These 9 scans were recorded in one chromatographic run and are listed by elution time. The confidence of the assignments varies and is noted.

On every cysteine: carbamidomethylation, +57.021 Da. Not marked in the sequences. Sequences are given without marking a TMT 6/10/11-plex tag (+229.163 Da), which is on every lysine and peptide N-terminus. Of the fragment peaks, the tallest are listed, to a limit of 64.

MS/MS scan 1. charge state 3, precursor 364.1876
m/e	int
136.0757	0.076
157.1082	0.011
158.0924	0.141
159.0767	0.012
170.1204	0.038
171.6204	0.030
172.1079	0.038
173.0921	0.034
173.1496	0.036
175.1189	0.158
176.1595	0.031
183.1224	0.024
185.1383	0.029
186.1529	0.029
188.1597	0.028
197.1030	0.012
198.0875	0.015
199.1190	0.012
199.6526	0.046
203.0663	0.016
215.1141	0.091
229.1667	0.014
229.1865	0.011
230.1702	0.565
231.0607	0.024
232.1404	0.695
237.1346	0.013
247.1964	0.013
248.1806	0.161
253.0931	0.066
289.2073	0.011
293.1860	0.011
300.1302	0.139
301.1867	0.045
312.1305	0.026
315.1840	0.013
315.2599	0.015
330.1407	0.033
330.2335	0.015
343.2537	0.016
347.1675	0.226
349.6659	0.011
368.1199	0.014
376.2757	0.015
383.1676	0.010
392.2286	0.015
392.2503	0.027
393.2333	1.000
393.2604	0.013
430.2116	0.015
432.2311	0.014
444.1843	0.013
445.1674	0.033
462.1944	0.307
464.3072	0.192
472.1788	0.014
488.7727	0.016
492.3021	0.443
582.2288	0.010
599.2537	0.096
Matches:
1. YVHDDGR | almost certain
Mods: only the fixed ones | Explained intensity: 83% | Residues the ladder does not order: none
Peaks accounted for:
175.1189 y1
232.1404 y2
347.1675 y3
462.1944 y4
599.2537 y5
300.1302 y5²⁺
349.6659 y6²⁺
393.2333 b1
492.3021 b2
315.1840 b3²⁺
430.2116 b5²⁺
157.1082 y1-H2O
158.0924 y1-NH3
215.1141 y2-NH3
330.1407 y3-NH3
444.1843 y4-H2O
445.1674 y4-NH3
582.2288 y5-NH3
464.3072 a2
203.0663 int(DD-CO)
231.0607 int(DD)
237.1346 int(VH)
253.0931 int(HD)
368.1199 int(HDD)
136.0757 imm Y
230.1702 intact tag

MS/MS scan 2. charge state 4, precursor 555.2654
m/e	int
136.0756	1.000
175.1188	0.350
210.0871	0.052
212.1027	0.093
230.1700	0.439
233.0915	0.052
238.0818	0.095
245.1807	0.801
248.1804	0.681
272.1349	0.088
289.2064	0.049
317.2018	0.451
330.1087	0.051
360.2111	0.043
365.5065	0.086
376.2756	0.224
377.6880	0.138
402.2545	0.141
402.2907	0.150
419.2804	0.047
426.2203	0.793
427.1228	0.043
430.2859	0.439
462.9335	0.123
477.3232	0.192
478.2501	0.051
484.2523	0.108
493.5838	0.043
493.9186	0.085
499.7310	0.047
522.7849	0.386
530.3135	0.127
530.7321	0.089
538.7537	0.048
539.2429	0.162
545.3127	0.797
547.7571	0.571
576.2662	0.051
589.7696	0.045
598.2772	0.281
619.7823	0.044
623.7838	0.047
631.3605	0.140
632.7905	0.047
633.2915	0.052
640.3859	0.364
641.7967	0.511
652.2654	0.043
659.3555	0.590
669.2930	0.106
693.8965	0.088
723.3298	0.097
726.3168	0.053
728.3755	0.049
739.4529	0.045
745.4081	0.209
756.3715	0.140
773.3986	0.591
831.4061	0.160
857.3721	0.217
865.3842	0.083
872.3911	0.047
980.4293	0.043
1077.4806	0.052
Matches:
1. SLDNNYSTPNERGDHNR | almost certain
Mods: only the fixed ones | Explained intensity: 62% | Residues the ladder does not order: S7-T8, P9-E11, R12-D14, H15-N16
Peaks accounted for:
175.1188 y1
426.2203 y3
377.6880 y6²⁺
547.7571 y9²⁺
365.5065 y9³⁺
641.7967 y11²⁺
723.3298 y12²⁺
317.2018 b1
430.2859 b2
545.3127 b3
659.3555 b4
773.3986 b5
272.1349 y2-NH3
980.4293 y8-NH3
1077.4806 y9-NH3
538.7537 y9-H2O²⁺
539.2429 y9-NH3²⁺
589.7696 y10-NH3²⁺
632.7905 y11-H2O²⁺
756.3715 b5-NH3
289.2064 a1
402.2907 a2
631.3605 a4
745.4081 a5
212.1027 int(PN)
669.2930 int(PNERGD)
136.0756 imm Y
230.1700 intact tag
633.2915 y11-H2O²⁺ 13C

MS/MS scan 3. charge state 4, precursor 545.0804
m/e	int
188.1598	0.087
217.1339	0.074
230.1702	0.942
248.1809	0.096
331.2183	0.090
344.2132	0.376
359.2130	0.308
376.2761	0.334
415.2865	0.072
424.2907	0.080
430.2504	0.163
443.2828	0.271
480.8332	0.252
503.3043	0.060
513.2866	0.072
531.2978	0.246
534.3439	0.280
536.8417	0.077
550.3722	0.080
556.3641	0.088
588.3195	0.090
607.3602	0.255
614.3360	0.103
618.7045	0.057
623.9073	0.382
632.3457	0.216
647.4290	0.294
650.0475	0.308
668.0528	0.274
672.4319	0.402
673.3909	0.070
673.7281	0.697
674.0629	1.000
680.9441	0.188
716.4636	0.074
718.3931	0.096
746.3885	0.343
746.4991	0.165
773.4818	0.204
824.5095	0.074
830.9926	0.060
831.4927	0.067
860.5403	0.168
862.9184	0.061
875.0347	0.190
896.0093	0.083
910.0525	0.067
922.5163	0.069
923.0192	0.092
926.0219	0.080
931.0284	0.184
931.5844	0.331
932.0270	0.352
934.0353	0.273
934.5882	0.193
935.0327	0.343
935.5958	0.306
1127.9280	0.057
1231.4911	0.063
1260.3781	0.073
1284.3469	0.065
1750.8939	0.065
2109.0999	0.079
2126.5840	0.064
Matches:
1. EATTNAPFRLNKK | almost certain
Mods: only the fixed ones | Explained intensity: 37% | Residues the ladder does not order: P7-R9, N11-K12
Peaks accounted for:
376.2761 y1
424.2907 y3²⁺
480.8332 y4²⁺
680.9441 y7²⁺
716.4636 y8²⁺
773.4818 y9²⁺
910.0525 y12²⁺
359.2130 b1
430.2504 b2
531.2978 b3
632.3457 b4
746.3885 b5
550.3722 y5-NH3²⁺
623.9073 y6-NH3²⁺
672.4319 y7-NH3²⁺
513.2866 b3-H2O
614.3360 b4-H2O
331.2183 a1
503.3043 a3
718.3931 a5
230.1702 intact tag

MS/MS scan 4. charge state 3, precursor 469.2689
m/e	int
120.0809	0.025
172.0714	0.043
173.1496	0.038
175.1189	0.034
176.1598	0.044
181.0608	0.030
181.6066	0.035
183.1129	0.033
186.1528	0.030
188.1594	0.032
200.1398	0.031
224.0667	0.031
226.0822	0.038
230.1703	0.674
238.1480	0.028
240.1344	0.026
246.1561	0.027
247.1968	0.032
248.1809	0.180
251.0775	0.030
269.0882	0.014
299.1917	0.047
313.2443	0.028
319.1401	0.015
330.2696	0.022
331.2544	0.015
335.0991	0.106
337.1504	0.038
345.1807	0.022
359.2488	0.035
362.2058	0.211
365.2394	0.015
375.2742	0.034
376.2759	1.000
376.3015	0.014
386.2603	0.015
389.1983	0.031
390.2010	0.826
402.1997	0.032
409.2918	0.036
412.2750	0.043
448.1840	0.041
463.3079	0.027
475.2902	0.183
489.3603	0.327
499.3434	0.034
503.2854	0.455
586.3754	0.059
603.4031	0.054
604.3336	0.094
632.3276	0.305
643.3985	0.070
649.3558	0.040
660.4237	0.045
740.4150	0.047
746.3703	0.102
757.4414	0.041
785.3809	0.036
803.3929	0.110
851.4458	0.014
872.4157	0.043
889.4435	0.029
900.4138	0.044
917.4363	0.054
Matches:
1. CLENGNLK | almost certain
Mods: only the fixed ones | Explained intensity: 76% | Residues the ladder does not order: none
Peaks accounted for:
376.2759 y1
489.3603 y2
603.4031 y3
660.4237 y4
390.2010 b1
503.2854 b2
632.3276 b3
746.3703 b4
803.3929 b5
917.4363 b6
359.2488 y1-NH3
586.3754 y3-NH3
643.3985 y4-NH3
757.4414 y5-NH3
785.3809 b5-H2O
900.4138 b6-NH3
362.2058 a1
475.2902 a2
604.3336 a3
889.4435 a6
172.0714 int(NG)
230.1703 intact tag

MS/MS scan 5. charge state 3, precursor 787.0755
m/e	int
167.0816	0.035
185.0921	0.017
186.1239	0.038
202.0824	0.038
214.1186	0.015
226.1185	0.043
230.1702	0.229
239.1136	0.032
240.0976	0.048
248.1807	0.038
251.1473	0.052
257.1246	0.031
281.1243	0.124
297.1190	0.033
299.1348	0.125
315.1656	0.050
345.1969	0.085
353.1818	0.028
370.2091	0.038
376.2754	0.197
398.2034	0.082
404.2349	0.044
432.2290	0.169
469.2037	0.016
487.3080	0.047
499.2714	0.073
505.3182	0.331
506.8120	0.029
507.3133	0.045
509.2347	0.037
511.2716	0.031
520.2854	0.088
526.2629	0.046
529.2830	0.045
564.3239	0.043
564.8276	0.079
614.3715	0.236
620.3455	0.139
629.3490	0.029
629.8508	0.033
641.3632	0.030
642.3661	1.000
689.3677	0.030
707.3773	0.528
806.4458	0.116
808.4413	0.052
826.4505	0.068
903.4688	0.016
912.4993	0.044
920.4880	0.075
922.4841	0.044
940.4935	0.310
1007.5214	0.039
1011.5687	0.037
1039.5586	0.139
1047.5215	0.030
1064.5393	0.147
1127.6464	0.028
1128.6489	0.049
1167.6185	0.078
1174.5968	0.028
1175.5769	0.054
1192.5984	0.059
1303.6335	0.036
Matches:
1. DSPLPSNVQQGSNVSDEK | almost certain
Mods: only the fixed ones | Explained intensity: 84% | Residues the ladder does not order: P5-S6
Peaks accounted for:
376.2754 y1
505.3182 y2
620.3455 y3
707.3773 y4
806.4458 y5
920.4880 y6
1007.5214 y7
1064.5393 y8
1192.5984 y9
345.1969 b1
432.2290 b2
529.2830 b3
642.3661 b4
826.4505 b6
940.4935 b7
1039.5586 b8
1167.6185 b9
487.3080 y2-H2O
689.3677 y4-H2O
903.4688 y6-NH3
1047.5215 y8-NH3
1174.5968 y9-H2O
1175.5769 y9-NH3
1303.6335 y10-NH3
511.2716 b3-H2O
808.4413 b6-H2O
922.4841 b7-H2O
404.2349 a2
614.3715 a4
912.4993 a7
1011.5687 a8
167.0816 int(SP-H2O)
185.0921 int(SP)
186.1239 int(NV-CO)
202.0824 int(SN)
214.1186 int(NV)
257.1246 int(QQ)
281.1243 int(PSN-H2O)
299.1348 int(PSN)
398.2034 int(PSNV)
526.2629 int(PSNVQ)
230.1702 intact tag

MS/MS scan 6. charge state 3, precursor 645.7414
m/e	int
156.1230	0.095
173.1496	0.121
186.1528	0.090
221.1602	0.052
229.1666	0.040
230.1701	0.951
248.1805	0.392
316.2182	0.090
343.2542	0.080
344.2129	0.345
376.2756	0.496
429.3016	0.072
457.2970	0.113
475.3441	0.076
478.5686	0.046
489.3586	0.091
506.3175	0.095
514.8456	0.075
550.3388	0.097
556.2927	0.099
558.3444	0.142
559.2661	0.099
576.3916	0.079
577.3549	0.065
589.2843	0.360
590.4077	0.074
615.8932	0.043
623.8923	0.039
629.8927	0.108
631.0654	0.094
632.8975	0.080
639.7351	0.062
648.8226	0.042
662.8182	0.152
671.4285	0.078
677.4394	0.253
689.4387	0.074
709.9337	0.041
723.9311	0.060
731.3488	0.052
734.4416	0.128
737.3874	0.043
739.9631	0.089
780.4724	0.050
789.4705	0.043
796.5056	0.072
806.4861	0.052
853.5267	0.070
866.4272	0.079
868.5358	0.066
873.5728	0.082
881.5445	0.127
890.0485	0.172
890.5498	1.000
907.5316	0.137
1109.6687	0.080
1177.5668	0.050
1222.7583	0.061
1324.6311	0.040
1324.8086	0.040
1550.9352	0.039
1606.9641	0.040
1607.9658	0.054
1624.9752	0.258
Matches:
1. NLTIKTESTLK | almost certain
Mods: only the fixed ones | Explained intensity: 43% | Residues the ladder does not order: none
Peaks accounted for:
376.2756 y1
489.3586 y2
590.4077 y3
677.4394 y4
806.4861 y5
907.5316 y6
632.8975 y7²⁺
689.4387 y8²⁺
739.9631 y9²⁺
796.5056 y10²⁺
344.2129 b1
457.2970 b2
558.3444 b3
671.4285 b4
514.8456 b5²⁺
629.8927 b7²⁺
723.9311 b9²⁺
780.4724 b10²⁺
623.8923 y7-H2O²⁺
316.2182 a1
429.3016 a2
639.7351 parent-H2O³⁺
230.1701 intact tag

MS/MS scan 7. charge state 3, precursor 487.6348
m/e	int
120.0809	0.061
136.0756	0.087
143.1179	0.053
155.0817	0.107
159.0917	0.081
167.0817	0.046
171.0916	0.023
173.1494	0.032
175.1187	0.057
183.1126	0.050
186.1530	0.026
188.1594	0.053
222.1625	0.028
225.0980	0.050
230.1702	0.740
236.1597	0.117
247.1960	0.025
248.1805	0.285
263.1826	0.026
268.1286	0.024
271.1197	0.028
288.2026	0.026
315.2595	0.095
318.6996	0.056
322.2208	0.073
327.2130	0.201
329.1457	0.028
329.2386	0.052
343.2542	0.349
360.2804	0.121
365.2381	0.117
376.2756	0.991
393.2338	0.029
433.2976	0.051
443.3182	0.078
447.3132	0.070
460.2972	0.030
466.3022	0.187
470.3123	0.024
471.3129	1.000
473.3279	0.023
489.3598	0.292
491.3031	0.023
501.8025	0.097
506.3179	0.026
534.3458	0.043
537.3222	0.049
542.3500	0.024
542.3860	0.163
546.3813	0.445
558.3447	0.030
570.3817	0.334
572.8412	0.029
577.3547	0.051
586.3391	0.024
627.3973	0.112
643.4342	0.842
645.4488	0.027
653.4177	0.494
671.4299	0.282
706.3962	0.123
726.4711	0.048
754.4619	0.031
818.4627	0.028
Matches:
1. LQVTM[Oxidation]PGIK | almost certain
Mods: oxidation on M5 | Explained intensity: 71% | Residues the ladder does not order: none
Peaks accounted for:
376.2756 y1
489.3598 y2
546.3813 y3
643.4342 y4
322.2208 y4²⁺
343.2542 b1
471.3129 b2
570.3817 b3
671.4299 b4
818.4627 b5
726.4711 y5-CH4SO
653.4177 b4-H2O
754.4619 b5-CH4SO
315.2595 a1
443.3182 a2
542.3860 a3
466.3022 parent-CH4SO³⁺
155.0817 int(PG)
230.1702 intact tag

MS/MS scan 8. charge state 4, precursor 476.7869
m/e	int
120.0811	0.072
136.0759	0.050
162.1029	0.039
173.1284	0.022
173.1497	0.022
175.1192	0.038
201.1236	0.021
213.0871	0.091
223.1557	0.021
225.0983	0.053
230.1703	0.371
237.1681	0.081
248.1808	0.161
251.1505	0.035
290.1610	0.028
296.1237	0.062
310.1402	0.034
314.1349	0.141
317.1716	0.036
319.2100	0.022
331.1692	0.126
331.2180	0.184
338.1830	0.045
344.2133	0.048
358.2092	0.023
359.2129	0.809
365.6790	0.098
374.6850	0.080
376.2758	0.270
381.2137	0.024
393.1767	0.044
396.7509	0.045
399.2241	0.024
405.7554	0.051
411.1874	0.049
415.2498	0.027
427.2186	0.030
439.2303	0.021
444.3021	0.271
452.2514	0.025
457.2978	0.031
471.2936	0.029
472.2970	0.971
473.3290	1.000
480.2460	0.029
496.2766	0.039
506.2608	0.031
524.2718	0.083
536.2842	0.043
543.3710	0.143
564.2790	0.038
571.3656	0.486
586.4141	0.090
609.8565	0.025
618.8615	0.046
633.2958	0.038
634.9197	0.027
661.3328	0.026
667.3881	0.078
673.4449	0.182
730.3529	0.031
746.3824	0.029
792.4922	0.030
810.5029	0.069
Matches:
1. ELVPPDTLHSLPK | almost certain
Mods: only the fixed ones | Explained intensity: 82% | Residues the ladder does not order: P5-L8
Peaks accounted for:
376.2758 y1
473.3290 y2
237.1681 y2²⁺
586.4141 y3
673.4449 y4
810.5029 y5
405.7554 y5²⁺
618.8615 y9²⁺
667.3881 y10²⁺
359.2129 b1
472.2970 b2
571.3656 b3
792.4922 y5-H2O
396.7509 y5-H2O²⁺
609.8565 y9-H2O²⁺
331.2180 a1
444.3021 a2
543.3710 a3
173.1284 int(SL-CO)
201.1236 int(SL)
213.0871 int(PD)
223.1557 int(LH-CO)
225.0983 int(HS)
251.1505 int(LH)
296.1237 int(PDT-H2O)
310.1402 int(PPD)
314.1349 int(PDT)
338.1830 int(LHS)
411.1874 int(PPDT)
427.2186 int(PDTL)
439.2303 int(TLHS)
524.2718 int(PPDTL)
564.2790 int(PDTLH)
661.3328 int(PPDTLH)
230.1703 intact tag

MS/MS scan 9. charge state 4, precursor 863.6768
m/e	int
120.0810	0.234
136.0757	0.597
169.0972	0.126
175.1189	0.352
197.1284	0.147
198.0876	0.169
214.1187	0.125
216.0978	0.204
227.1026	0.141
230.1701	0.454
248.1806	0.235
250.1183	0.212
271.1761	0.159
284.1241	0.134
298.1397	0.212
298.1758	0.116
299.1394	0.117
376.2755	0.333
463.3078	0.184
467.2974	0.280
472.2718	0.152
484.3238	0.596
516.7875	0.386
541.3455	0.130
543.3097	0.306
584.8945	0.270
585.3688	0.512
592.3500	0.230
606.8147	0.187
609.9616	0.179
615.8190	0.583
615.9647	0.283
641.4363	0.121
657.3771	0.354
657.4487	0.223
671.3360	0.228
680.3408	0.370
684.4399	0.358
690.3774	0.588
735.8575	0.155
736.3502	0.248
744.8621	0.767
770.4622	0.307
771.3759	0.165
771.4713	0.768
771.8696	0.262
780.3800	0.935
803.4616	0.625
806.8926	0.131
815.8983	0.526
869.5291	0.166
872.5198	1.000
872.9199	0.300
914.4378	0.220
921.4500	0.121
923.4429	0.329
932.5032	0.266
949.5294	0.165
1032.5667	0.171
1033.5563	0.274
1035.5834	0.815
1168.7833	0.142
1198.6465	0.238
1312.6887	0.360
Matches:
1. NQAFIEM[Oxidation]NTEEAANTMVNYYTSVTPVLR | more likely than not
2. NQAFIEMNTEEAANTM[Oxidation]VNYYTSVTPVLR | less likely
Too few site-determining ions to place the modification firmly.
Peaks accounted for, taking the likeliest candidate:
175.1189 y1
484.3238 y4
585.3688 y5
684.4399 y6
771.4713 y7
872.5198 y8
1035.5834 y9
1198.6465 y10
1312.6887 y11
472.2718 b2
543.3097 b3
690.3774 b4
803.4616 b5
932.5032 b6
271.1761 y2-NH3
467.2974 y4-NH3
197.1284 int(PV)
198.0876 int(NT-H2O)
214.1187 int(VN)
216.0978 int(NT)
298.1758 int(VTP)
120.0810 imm F
136.0757 imm Y
230.1701 intact tag

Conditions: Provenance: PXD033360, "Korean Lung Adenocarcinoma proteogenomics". Sample from Homo sapiens. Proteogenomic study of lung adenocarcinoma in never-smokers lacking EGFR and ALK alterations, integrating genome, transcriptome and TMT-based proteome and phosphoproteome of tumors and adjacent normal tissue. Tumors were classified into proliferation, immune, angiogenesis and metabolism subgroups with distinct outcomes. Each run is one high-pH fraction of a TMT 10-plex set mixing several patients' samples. Sample conditions: material: lung tissue; clinical group: never-smoker lung adenocarcinoma without EGFR or ALK alteration; extract: tryptic peptides, high-pH reversed-phase fraction, global proteome; fraction: 20. Proteolytic enzyme: trypsin. Which instrument and fragmentation? Q Exactive and HCD.